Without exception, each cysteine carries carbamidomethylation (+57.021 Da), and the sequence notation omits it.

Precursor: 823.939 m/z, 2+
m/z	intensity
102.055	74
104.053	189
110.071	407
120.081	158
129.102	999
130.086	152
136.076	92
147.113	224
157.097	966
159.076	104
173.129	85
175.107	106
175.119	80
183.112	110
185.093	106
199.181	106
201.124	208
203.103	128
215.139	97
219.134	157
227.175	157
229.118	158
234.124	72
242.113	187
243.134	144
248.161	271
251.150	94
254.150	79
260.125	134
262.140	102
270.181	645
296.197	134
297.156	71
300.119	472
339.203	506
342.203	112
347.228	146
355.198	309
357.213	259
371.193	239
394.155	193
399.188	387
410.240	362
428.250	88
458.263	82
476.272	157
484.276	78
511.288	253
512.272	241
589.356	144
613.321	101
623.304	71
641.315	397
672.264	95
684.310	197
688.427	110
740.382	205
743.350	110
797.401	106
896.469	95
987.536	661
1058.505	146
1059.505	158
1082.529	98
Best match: [+43.0058]-LLSATMPSDVLEVTK
Match confidence: very strong, 99%
Modifications: carbamylation on the N-terminus
Elemental formula: C71H123N17O25S
Taxon: Homo sapiens
Neutral mass: 1645.863 Da
Peak assignments: 129.102 is a1 | 157.097 is b1 | 987.536 is y9 | 270.181 is b2 | 339.203 is b3-H2O | 300.119 is internal PSD | 641.315 is internal PSDVLE | 399.188 is internal PSDV | 410.240 is b4-H2O | 248.161 is y2 | 357.213 is b3 | 511.288 is b5-H2O | 512.272 is internal PSDVL | 147.113 is y1 | 201.124 is internal LS | 104.053 is M immonium | 242.113 is internal SAT-H2O | 229.118 is internal EV | 476.272 is y4 | 130.086 is y1-NH3 | 347.228 is y3 | 243.134 is internal LE | 589.356 is y5 | 260.125 is internal SAT | 342.203 is internal VLE | 183.112 is internal LS-H2O | 688.427 is y6 | 185.093 is internal PS | 159.076 is internal SA | 215.139 is internal LE-CO | 428.250 is b4 | 173.129 is internal LS-CO | 458.263 is y4-H2O | 102.055 is E immonium

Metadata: Sample organism: Homo sapiens. MS2 fragmentation method: HCD.